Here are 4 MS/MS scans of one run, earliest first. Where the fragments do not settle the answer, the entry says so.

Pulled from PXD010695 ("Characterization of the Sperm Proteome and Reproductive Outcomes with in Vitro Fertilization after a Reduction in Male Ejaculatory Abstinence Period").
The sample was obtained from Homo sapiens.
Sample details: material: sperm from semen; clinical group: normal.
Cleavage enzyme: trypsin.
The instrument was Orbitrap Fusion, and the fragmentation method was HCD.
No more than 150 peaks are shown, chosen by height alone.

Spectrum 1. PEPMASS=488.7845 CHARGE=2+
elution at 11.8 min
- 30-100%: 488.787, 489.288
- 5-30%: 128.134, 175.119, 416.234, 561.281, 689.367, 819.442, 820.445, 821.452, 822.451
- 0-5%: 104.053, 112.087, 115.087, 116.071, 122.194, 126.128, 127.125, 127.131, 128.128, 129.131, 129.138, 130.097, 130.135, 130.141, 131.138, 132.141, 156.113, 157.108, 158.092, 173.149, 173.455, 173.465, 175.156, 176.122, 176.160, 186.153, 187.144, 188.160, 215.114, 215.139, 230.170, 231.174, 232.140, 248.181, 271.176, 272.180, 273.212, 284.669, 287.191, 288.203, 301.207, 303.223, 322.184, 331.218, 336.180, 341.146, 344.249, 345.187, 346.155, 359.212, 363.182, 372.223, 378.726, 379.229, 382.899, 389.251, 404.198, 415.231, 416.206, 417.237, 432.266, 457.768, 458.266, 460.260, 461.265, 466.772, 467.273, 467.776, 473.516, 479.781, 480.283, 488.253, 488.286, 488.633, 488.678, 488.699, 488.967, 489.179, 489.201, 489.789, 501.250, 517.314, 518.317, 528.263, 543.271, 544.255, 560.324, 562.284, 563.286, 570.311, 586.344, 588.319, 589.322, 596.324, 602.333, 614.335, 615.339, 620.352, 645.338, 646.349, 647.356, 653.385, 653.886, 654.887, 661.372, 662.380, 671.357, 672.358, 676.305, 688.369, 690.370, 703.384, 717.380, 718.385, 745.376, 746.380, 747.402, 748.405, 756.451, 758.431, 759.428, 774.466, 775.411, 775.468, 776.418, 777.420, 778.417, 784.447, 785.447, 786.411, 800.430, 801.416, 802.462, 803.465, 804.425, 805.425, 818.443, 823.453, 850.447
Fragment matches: 175.119 -> y(1); 288.203 -> y(2); 389.251 -> y(3); 517.314 -> y(5); 646.349 -> y(6); 331.218 -> b(1); 460.260 -> b(2); 588.319 -> b(4); 689.367 -> b(5); 157.108 -> y(1)-H2O; 158.092 -> y(1)-NH3; 271.176 -> y(2)-NH3; 372.223 -> y(3)-NH3; 570.311 -> b(4)-H2O; 671.357 -> b(5)-H2O; 784.447 -> b(6)-H2O; 303.223 -> a(1); 432.266 -> a(2); 560.324 -> a(4); 661.372 -> a(5); 479.781 -> p-H2O^2; 488.787 -> p^2; 112.087 -> immonium R-NH3; 230.170 -> tag ion; 126.128 -> reporter ion; 127.125 -> reporter ion; 127.131 -> reporter ion; 128.128 -> reporter ion; 128.134 -> reporter ion; 129.131 -> reporter ion; 129.138 -> reporter ion; 130.135 -> reporter ion; 130.141 -> reporter ion; 131.138 -> reporter ion; 132.141 -> reporter ion isotope; 176.122 -> y(1) isotope; 231.174 -> tag ion isotope; 272.180 -> y(2)-NH3 isotope; 461.265 -> b(2) isotope; 480.283 -> p-H2O^2 isotope; 518.317 -> y(5) isotope; 589.322 -> b(4) isotope; 647.356 -> y(6) isotope; 662.380 -> a(5) isotope; 672.358 -> b(5)-H2O isotope; 690.370 -> b(5) isotope; 785.447 -> b(6)-H2O isotope
Peptide call: (tmt)-TEGATLR
P(correct): 0.45
Another precursor seems to contribute: (tmt)-ADPTMGR (2+, m/z 488.76): 232.140 -> y(2); 363.182 -> y(3); 416.234 -> b(2); 561.281 -> y(5); 614.335 -> b(4); 676.305 -> y(6); 745.376 -> b(5)

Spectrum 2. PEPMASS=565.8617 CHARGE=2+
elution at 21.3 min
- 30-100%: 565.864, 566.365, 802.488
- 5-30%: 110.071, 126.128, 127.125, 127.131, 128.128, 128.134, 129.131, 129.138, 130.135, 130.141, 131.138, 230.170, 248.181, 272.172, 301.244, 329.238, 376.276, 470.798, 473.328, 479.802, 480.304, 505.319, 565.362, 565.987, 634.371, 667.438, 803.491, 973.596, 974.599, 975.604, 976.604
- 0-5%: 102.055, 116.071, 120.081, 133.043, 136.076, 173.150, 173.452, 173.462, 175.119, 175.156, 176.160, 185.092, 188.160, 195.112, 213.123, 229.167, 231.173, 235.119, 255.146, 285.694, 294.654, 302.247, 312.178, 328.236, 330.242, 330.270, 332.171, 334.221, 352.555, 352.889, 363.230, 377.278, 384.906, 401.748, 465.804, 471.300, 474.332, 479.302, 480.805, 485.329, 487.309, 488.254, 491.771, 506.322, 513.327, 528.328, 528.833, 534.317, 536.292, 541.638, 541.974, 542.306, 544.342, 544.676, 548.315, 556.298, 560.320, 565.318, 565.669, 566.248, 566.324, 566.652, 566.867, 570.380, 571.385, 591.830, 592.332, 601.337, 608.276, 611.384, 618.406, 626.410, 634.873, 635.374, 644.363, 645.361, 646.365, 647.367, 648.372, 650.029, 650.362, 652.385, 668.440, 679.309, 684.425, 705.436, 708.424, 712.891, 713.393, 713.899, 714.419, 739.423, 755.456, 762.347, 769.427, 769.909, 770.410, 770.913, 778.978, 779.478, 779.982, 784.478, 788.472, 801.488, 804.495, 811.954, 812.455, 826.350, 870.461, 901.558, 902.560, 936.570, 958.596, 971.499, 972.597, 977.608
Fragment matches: no ion series assigned
Peptide call: unknown

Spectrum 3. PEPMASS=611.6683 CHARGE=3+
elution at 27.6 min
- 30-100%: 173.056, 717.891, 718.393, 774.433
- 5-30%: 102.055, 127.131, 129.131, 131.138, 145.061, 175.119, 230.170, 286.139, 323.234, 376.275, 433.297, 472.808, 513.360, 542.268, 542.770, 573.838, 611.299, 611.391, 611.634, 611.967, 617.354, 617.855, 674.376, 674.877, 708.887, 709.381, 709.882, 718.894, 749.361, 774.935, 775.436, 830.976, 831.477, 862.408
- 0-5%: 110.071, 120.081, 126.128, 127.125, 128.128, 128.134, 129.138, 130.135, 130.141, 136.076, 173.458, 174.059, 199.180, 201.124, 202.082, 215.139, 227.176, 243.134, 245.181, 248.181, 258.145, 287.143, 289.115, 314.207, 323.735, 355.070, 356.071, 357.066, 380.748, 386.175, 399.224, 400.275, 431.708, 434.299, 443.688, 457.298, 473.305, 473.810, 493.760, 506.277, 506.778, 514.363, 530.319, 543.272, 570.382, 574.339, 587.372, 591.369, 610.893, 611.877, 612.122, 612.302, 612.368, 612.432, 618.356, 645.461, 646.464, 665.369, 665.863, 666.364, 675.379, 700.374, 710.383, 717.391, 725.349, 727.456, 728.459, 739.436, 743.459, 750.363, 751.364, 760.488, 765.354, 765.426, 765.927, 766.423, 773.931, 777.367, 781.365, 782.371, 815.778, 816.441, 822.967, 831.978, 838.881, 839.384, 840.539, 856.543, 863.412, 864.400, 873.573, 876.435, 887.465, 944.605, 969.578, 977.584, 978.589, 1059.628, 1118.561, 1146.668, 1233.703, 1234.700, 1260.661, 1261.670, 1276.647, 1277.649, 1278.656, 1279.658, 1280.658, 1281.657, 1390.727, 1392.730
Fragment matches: no ion series assigned
Peptide call: none found

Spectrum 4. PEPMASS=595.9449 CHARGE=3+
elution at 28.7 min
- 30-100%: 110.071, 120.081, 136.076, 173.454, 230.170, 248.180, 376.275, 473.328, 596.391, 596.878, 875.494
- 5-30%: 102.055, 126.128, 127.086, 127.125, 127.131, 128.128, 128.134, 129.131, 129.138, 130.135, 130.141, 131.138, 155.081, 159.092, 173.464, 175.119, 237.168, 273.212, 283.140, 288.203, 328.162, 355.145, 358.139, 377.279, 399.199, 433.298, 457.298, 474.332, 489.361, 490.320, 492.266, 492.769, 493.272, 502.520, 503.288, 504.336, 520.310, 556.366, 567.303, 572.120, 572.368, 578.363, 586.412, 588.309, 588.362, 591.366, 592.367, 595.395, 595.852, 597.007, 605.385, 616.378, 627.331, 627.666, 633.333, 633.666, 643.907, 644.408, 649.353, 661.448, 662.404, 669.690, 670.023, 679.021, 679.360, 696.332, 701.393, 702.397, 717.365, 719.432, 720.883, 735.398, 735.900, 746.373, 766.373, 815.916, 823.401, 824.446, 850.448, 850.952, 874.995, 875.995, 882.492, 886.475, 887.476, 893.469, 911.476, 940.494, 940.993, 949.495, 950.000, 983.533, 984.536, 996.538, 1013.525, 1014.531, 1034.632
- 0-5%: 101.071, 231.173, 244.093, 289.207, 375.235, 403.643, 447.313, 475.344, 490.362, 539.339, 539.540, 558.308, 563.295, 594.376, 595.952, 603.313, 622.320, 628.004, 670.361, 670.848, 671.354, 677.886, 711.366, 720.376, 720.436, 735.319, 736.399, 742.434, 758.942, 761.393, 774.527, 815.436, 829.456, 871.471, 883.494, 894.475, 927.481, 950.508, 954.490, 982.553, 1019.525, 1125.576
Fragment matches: no ion series assigned
Peptide call: unknown